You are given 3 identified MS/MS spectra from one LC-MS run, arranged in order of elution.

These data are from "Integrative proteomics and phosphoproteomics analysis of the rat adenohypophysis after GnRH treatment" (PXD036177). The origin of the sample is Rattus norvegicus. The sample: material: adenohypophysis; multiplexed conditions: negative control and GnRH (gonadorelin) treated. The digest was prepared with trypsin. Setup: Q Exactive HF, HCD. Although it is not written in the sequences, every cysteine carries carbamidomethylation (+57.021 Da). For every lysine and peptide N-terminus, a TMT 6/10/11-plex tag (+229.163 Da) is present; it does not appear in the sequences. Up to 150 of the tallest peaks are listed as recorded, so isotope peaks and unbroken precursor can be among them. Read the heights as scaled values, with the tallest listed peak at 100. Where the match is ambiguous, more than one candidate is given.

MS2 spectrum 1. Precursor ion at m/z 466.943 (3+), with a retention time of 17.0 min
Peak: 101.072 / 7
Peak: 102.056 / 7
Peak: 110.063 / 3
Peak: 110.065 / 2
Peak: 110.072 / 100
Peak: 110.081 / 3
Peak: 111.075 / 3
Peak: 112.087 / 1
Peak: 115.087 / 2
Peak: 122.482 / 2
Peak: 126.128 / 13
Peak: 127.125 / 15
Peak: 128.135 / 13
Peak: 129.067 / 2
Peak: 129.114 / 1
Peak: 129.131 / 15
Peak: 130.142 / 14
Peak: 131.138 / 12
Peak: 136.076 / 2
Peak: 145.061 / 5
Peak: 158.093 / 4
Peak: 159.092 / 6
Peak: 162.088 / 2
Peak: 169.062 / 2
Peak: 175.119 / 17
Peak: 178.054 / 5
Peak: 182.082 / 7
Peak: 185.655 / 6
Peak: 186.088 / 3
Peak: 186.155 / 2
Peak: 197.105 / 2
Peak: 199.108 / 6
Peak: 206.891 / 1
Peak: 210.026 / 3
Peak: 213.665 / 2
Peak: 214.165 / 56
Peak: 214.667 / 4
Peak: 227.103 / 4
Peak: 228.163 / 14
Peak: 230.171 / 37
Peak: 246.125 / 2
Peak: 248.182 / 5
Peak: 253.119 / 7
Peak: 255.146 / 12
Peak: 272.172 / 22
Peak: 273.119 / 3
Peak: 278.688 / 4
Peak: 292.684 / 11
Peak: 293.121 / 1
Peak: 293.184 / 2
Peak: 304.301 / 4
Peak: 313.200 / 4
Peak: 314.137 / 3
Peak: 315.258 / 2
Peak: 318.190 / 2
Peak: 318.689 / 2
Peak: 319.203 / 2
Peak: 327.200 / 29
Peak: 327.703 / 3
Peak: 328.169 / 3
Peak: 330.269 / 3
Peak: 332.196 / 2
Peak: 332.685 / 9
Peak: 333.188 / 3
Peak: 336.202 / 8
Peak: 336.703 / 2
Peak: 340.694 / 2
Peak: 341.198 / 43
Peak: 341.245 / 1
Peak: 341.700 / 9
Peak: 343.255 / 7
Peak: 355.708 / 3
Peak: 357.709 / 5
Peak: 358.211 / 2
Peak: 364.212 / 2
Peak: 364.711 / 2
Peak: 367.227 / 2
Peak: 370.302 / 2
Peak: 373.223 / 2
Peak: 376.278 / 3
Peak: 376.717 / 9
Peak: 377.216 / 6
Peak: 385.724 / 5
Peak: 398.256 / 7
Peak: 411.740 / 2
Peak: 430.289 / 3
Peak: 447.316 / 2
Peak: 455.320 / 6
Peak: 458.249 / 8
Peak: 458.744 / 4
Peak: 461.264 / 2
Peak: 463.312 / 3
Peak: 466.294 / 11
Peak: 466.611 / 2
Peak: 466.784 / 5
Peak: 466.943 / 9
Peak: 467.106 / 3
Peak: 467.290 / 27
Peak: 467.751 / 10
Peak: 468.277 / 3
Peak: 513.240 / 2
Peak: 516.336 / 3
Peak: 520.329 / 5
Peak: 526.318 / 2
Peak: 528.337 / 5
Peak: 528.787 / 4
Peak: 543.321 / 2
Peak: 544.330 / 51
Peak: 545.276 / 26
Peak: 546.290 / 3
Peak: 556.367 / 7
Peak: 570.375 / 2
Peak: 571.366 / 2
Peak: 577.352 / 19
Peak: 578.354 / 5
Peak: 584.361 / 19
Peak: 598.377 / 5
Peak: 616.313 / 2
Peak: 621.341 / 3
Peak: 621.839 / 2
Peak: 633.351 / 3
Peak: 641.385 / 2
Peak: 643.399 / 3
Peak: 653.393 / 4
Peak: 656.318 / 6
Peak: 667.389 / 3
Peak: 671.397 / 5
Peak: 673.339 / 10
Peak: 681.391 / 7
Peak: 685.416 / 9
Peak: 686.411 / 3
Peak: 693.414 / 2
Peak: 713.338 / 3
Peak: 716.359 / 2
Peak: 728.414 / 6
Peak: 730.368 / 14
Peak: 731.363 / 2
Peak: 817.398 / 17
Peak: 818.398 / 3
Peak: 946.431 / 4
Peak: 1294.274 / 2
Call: LPGTSHGGSK
Confidence: very high, 99%
Fragment matches:
376.278	y1+
463.312	y2+
520.329	y3+
577.352	y4+
357.709	y5++
528.787	y9++
343.255	b1+
598.377	b4+
685.416	b5+
411.740	b6++
667.389	b5-H2O+
315.258	a1+
461.264	precursor-NH3+++
466.943	precursor+++
110.072	imm(H)
230.171	tag ion
126.128	reporter
127.125	reporter
128.135	reporter
129.131	reporter
130.142	reporter
131.138	reporter
111.075	imm(H) M+1
358.211	y5++ M+1
578.354	y4+ M+1

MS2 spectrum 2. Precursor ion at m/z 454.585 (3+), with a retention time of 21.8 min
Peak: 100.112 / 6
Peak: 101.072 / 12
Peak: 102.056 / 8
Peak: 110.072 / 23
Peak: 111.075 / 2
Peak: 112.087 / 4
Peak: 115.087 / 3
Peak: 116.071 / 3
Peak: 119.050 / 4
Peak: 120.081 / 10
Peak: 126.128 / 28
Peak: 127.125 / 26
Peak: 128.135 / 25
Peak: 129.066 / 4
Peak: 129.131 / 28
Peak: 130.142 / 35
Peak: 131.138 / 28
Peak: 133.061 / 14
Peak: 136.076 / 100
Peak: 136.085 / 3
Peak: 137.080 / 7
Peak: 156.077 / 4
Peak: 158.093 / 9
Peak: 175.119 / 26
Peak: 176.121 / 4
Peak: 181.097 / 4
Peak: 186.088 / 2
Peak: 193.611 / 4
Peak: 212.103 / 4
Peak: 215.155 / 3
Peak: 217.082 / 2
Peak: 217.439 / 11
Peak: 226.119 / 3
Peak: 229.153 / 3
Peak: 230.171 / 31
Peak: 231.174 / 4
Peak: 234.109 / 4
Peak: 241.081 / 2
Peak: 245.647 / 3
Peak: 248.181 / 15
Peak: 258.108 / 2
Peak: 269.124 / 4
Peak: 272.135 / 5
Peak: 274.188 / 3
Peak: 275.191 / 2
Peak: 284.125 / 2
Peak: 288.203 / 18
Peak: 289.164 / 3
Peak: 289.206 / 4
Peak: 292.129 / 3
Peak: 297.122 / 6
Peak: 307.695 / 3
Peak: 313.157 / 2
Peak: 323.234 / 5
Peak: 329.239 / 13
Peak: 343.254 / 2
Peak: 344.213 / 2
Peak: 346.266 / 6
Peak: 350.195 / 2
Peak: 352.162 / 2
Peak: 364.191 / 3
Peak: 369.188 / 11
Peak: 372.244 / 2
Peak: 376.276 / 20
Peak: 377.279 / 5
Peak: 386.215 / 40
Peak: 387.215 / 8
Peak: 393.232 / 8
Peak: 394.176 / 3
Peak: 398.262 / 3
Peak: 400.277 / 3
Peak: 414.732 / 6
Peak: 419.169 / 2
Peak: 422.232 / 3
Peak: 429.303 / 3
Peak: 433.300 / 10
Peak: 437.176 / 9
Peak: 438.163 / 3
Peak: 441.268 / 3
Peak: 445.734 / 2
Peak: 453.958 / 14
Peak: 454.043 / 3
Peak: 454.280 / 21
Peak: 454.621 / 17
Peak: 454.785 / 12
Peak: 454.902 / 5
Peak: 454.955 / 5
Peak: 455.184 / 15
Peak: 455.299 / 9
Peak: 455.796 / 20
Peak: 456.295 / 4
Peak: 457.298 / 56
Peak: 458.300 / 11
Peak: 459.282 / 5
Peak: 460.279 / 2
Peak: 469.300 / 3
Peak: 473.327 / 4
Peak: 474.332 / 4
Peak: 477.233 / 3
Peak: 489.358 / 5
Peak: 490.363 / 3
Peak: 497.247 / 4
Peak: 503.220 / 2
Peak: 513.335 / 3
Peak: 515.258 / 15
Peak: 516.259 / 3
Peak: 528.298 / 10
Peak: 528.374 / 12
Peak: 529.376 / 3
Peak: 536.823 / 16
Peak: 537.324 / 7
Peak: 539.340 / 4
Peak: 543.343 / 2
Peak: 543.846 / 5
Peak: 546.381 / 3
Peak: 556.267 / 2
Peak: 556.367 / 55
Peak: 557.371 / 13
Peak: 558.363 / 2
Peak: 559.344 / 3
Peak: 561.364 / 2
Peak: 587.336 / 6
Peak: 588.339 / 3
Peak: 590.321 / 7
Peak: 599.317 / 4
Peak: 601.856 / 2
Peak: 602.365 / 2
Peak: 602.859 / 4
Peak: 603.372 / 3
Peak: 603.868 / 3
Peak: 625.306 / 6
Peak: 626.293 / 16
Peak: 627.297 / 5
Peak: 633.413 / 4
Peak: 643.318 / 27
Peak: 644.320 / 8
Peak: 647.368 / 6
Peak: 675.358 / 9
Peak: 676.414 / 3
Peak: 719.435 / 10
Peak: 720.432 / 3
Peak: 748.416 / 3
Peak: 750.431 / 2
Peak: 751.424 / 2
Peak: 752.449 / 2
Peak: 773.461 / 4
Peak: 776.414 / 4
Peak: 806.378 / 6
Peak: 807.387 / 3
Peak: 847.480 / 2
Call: VQVYQEPNR
Confidence: very high, 99%
Fragment matches:
175.119	y1+
289.164	y2+
386.215	y3+
193.611	y3++
515.258	y4+
643.318	y5+
806.378	y6+
329.239	b1+
457.298	b2+
556.367	b3+
719.435	b4+
158.093	y1-NH3+
272.135	y2-NH3+
369.188	y3-NH3+
497.247	y4-H2O+
625.306	y5-H2O+
626.293	y5-NH3+
313.157	y5-H2O++
539.340	b3-NH3+
429.303	a2+
528.374	a3+
212.103	int(PN)
258.108	int(QE)
292.129	int(YQ)
101.072	imm(Q)
102.056	imm(E)
112.087	imm(R-NH3)
136.076	imm(Y)
230.171	tag ion
126.128	reporter
127.125	reporter
128.135	reporter
129.131	reporter
130.142	reporter
131.138	reporter
137.080	imm(Y) M+1
176.121	y1+ M+1
231.174	tag ion M+1
387.215	y3+ M+1
458.300	b2+ M+1
516.259	y4+ M+1
529.376	a3+ M+1
557.371	b3+ M+1
627.297	y5-NH3+ M+1
644.320	y5+ M+1
807.387	y6+ M+1

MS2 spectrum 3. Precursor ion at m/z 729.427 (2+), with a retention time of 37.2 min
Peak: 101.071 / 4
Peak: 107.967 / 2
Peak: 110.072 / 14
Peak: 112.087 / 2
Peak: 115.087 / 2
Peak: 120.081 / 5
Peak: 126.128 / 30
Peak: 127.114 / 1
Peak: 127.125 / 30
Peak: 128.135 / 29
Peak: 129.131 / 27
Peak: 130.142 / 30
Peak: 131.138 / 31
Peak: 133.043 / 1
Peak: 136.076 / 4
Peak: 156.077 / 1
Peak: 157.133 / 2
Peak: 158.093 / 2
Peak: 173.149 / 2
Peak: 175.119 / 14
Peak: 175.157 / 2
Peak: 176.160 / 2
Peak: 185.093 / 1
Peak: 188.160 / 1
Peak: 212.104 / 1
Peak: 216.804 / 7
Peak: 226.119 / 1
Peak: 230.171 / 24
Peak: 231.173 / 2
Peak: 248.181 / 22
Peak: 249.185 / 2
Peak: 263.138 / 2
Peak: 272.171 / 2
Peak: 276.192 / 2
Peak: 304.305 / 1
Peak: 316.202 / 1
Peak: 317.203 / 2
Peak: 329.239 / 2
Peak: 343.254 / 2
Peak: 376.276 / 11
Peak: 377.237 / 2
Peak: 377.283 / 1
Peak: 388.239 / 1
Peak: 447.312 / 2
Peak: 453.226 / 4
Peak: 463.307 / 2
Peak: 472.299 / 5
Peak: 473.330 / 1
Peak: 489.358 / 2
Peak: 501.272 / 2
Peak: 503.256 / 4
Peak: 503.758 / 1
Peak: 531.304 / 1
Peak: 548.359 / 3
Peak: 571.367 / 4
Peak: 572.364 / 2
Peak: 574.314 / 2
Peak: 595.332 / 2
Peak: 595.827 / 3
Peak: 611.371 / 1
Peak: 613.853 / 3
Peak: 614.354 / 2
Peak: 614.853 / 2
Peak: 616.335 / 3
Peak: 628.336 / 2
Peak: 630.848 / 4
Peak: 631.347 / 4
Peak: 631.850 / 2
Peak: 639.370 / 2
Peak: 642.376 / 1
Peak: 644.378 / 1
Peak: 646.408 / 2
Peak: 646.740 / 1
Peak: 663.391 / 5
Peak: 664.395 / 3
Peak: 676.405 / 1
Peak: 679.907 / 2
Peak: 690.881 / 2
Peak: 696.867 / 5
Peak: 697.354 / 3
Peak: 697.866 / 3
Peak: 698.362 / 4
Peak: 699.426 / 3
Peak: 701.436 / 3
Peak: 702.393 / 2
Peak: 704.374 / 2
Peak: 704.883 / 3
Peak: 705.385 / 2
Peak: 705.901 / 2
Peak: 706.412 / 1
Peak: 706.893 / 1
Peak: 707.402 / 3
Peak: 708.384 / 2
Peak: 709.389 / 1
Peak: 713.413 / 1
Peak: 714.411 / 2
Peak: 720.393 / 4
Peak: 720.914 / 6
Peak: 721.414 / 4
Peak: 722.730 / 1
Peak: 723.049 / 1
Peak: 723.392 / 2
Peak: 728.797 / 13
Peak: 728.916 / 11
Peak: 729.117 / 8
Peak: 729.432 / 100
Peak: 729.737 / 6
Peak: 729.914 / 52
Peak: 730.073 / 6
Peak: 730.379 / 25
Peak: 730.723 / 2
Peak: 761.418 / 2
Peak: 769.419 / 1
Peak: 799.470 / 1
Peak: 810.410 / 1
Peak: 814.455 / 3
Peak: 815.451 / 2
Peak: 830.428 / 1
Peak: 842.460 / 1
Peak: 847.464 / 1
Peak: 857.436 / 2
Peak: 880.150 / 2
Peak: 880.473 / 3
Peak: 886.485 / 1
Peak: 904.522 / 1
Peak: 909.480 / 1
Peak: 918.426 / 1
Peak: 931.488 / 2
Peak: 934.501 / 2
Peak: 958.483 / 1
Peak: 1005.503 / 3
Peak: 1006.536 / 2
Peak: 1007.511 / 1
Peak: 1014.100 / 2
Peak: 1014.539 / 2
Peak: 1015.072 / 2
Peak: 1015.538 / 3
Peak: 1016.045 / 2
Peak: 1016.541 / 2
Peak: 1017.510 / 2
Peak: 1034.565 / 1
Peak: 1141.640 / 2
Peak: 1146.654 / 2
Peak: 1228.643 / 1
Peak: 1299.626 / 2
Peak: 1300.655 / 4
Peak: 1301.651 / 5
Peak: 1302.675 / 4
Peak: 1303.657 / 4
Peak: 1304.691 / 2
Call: SAALSQFVIHR
Confidence: high, 95%
Fragment matches:
175.119	y1+
799.470	y6+
886.485	y7+
1141.640	y10+
317.203	b1+
388.239	b2+
934.501	b7+
1146.654	b9+
642.376	b10++
158.093	y1-NH3+
720.914	precursor-NH3++
101.071	imm(Q)
110.072	imm(H)
112.087	imm(R-NH3)
120.081	imm(F)
230.171	tag ion
126.128	reporter
127.125	reporter
128.135	reporter
129.131	reporter
130.142	reporter
131.138	reporter
231.173	tag ion M+1
721.414	precursor-NH3++ M+1
Another precursor seems to contribute: FYVHNDMFR/2 at m/z 729.37, with y3+ 453.226, b3+ 639.370, y7+ 918.426, b6+ 1005.503